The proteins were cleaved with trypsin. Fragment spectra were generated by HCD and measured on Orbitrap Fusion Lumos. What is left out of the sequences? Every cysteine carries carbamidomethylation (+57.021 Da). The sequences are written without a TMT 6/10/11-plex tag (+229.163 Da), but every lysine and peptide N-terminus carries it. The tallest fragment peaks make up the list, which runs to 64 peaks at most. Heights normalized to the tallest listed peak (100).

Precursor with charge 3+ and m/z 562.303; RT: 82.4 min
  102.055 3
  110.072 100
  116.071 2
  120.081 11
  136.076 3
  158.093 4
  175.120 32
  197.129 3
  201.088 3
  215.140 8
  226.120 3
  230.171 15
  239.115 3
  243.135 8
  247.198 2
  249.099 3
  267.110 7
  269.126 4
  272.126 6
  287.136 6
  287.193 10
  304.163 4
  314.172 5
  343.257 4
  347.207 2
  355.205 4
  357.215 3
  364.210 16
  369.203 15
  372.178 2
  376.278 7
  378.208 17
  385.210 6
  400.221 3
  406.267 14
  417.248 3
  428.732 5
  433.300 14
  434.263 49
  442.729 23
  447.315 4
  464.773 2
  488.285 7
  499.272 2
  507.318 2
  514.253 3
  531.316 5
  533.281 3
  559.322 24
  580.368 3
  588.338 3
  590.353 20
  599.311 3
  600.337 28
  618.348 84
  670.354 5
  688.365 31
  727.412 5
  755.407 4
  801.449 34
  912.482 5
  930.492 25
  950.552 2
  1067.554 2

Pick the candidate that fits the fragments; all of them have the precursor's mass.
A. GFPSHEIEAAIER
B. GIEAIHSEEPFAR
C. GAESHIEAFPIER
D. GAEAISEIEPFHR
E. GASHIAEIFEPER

Choice A, GFPSHEIEAAIER.

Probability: 99%
Interpreted peaks: Imm-E at 102.055 | Imm-H at 110.072 | Imm-F at 120.081 | y1-NH3 at 158.093 | y1 at 175.120 | int(EA) at 201.088 | int(EI-CO) at 215.140 | whole tag at 230.171 | int(HE-CO) at 239.115 | int(EI) at 243.135 | int(HE-H2O) at 249.099 | int(HE) at 267.110 | int(EAA) at 272.126 | y2-NH3 at 287.136 | b1 at 287.193 | y2 at 304.163 | int(IEA) at 314.172 | b5-H2O(2+) at 369.203 | int(EIE) at 372.178 | b5(2+) at 378.208 | int(IEAA) at 385.210 | y3-NH3 at 400.221 | a2 at 406.267 | y3 at 417.248 | b2 at 434.263 | b6(2+) at 442.729 | y4 at 488.285 | b7(2+) at 499.272 | b3 at 531.316 | y5 at 559.322 | a4 at 590.353 | b9(2+) at 599.311 | b4-H2O at 600.337 | b4 at 618.348 | y6-H2O at 670.354 | y6 at 688.365 | a5 at 727.412 | b5 at 755.407 | y7 at 801.449 | y8-H2O at 912.482 | y8 at 930.492 | y9 at 1067.554